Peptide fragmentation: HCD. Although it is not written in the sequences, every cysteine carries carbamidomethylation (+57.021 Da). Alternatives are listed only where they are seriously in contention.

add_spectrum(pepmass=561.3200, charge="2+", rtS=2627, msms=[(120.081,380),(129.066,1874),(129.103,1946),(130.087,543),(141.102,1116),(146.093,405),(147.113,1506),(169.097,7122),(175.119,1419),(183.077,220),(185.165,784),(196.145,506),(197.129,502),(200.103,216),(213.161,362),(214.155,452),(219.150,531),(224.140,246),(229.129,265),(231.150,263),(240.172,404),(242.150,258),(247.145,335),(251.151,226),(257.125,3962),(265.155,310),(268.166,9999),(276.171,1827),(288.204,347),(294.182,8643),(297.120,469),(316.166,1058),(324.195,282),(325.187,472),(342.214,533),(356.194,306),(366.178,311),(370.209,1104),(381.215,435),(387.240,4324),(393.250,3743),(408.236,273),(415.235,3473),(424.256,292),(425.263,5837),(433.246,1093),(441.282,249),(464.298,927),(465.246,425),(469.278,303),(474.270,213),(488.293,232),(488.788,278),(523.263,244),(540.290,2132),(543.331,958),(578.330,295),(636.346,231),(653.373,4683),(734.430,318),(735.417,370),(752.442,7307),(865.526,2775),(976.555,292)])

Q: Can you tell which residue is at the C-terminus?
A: R (arginine).

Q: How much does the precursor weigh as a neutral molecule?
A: It is 1120.625 Da, since (m/z − 1.00728) × 2 gives that value.

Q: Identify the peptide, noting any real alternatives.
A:
1. GAQIVIDHLR - 0.90

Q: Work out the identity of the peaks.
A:
129.066	b2
175.119	y1
229.129	a3
257.125	b3
288.204	y2
342.214	a4
366.178	int IDH
370.209	b4
408.236	y3-NH3
425.263	y3
441.282	a5
465.246	int VIDH
469.278	b5
474.270	b9 2+
488.293	y8-H2O 2+
488.788	y8-NH3 2+
523.263	y4-NH3
540.290	y4
636.346	y5-NH3
653.373	y5
734.430	y6-H2O
735.417	y6-NH3
752.442	y6
865.526	y7
976.555	y8-NH3